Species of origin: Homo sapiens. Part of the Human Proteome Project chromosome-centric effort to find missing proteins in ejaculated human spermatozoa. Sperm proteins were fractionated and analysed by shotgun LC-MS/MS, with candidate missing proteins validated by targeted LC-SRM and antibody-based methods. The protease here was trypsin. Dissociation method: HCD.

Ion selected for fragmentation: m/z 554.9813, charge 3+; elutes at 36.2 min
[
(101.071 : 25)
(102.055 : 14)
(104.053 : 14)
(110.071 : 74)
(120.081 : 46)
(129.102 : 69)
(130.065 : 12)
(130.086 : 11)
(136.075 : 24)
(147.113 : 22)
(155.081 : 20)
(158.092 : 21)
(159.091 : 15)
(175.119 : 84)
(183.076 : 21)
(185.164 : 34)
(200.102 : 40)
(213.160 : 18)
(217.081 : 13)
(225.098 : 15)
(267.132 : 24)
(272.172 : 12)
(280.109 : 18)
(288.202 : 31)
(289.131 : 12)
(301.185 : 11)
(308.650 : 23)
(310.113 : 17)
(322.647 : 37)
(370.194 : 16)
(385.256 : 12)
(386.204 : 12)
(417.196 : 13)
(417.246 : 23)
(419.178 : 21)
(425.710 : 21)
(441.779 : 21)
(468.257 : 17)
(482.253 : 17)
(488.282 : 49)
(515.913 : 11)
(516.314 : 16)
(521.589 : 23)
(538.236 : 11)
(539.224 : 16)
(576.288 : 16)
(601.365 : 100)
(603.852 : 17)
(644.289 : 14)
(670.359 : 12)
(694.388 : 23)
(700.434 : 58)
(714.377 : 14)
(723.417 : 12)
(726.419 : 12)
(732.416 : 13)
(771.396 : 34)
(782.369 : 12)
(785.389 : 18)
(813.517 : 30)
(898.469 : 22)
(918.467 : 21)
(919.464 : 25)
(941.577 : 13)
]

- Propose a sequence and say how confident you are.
  1) AQEKHQQLVLALER 0.99

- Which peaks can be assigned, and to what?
  175.119: y1
417.246: y3
488.282: y4
601.365: y5
301.185: y5(2+)
700.434: y6
813.517: y7
941.577: y8
603.852: y10(2+)
732.416: y12(2+)
200.102: b2
425.710: b7(2+)
482.253: b8(2+)
158.092: y1-NH3
723.417: y12-H2O(2+)
183.076: b2-NH3
576.288: b5-H2O
417.196: b7-NH3(2+)
185.164: int. LV-CO
213.160: int. LV
386.204: int. QEK
101.071: Q immonium
102.055: E immonium
110.071: H immonium